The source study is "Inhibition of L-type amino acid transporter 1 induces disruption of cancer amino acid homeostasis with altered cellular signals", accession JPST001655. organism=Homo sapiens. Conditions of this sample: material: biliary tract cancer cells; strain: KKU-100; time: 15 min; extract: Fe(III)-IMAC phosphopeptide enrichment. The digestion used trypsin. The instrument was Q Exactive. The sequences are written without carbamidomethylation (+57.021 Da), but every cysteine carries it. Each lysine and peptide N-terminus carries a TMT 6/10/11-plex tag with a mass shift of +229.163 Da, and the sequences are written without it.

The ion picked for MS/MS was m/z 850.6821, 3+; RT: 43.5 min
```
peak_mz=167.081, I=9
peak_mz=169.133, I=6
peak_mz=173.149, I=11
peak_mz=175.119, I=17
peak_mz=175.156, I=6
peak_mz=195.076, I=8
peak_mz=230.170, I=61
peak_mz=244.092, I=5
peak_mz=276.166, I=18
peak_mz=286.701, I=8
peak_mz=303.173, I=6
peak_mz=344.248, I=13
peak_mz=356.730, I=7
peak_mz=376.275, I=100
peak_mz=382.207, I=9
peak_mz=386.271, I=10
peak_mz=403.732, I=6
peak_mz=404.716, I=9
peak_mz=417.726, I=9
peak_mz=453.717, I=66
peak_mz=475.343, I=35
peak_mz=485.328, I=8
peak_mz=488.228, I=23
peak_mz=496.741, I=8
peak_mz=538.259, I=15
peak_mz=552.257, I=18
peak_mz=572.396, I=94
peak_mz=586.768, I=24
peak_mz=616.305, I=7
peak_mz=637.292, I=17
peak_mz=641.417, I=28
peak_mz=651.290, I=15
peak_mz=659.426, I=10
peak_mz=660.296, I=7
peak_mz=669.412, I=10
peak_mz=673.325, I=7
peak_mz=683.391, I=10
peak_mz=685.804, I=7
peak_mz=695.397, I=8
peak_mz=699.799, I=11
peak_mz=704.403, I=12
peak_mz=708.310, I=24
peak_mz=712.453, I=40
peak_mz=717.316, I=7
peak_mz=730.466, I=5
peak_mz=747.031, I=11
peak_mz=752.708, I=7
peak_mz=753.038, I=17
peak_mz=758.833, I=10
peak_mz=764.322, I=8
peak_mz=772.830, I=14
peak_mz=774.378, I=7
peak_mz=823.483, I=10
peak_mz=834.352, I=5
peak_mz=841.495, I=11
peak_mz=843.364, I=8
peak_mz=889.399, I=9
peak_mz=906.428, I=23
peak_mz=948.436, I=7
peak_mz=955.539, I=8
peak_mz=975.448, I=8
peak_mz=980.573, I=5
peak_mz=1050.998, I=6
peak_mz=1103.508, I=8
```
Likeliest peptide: no peptide assigned
Neutral mass: 2549.024 Da